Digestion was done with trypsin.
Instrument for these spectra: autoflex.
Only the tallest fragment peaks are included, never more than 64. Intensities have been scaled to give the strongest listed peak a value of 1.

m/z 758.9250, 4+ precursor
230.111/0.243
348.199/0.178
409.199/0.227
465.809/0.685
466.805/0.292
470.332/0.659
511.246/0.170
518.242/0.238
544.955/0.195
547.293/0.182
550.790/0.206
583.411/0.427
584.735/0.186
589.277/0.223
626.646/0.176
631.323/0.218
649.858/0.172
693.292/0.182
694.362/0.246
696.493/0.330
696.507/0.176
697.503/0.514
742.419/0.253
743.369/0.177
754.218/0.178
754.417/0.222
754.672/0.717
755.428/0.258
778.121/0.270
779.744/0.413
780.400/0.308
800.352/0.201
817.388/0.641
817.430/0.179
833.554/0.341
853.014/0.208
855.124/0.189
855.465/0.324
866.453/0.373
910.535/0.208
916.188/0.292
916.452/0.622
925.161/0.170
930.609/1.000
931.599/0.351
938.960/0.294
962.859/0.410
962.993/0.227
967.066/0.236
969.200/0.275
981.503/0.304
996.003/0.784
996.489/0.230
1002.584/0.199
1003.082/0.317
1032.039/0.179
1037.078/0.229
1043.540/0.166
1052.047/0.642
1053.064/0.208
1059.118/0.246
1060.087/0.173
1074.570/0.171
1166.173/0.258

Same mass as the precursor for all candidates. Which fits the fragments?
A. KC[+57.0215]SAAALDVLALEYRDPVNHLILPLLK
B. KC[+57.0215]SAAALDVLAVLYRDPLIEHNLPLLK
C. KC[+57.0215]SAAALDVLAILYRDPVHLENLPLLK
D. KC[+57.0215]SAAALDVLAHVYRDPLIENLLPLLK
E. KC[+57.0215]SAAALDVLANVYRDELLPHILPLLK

(E)
Matches (b and y ions) = 19 for A, 16 for B, 17 for C, 18 for D and 24 for E.

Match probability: 0.99
Assignments:
y8+	930.609
precursor-NH3++++	754.672
y8++	465.809
y4+	470.332
b19++	1052.047
b8+	817.388
b9+	916.452
y5+	583.411
b21+++	779.744
b26+++	962.859
y7+	833.554
b23+++ 13C	855.465
y17++ 13C	1003.082
b17++	938.960
y20++	1166.173
y18++	1059.118
internal SAA	230.111
b5+	518.242
y16++	967.066
b8++	409.199
b6+	589.277
precursor-H2O++++	754.417
b11++	550.790
b8-NH3+	800.352
y17++	1002.584
b15+++	544.955
b23+++	855.124
b22+++	817.430
internal LPH	348.199
y6+	696.507
b25+++	925.161
b19-NH3++	1043.540